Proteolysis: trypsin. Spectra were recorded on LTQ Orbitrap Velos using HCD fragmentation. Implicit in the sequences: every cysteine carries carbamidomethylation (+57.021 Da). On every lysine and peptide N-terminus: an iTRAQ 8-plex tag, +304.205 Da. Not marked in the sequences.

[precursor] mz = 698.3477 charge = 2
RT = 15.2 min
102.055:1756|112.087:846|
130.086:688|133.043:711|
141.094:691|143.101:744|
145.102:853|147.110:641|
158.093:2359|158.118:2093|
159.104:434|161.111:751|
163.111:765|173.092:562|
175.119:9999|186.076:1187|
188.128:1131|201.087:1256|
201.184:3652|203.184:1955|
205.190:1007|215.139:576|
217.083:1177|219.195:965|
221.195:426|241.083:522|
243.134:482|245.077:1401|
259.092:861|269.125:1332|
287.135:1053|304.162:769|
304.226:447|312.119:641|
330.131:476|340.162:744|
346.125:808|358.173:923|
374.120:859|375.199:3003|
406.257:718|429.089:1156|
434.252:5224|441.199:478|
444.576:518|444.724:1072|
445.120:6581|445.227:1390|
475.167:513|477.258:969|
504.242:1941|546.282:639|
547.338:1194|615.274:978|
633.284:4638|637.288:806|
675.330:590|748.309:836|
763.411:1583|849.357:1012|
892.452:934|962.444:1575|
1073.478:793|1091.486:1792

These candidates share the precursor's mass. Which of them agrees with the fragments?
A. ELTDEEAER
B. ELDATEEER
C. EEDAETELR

The answer is A. Number of matched b and y ions: 12 for A, 6 for B and 3 for C.

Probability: 99%
Assigned peaks:
  102.055 imm(E)
  112.087 imm(R-NH3)
  158.093 y1-NH3
  173.092 int. EA-CO
  175.119 y1
  201.087 int. EA
  215.139 int. LT
  217.083 int. TD
  241.083 int. EE-H2O
  245.077 int. DE
  259.092 int. EE
  287.135 y2-NH3
  304.162 y2
  312.119 int. EEA-H2O
  330.131 int. EEA
  346.125 int. TDE
  358.173 y3-NH3
  374.120 int. DEE
  375.199 y3
  406.257 a1
  434.252 b1
  475.167 int. TDEE
  504.242 y4
  547.338 b2
  615.274 y5-H2O
  633.284 y5
  748.309 y6
  763.411 b4
  849.357 y7
  892.452 b5
  962.444 y8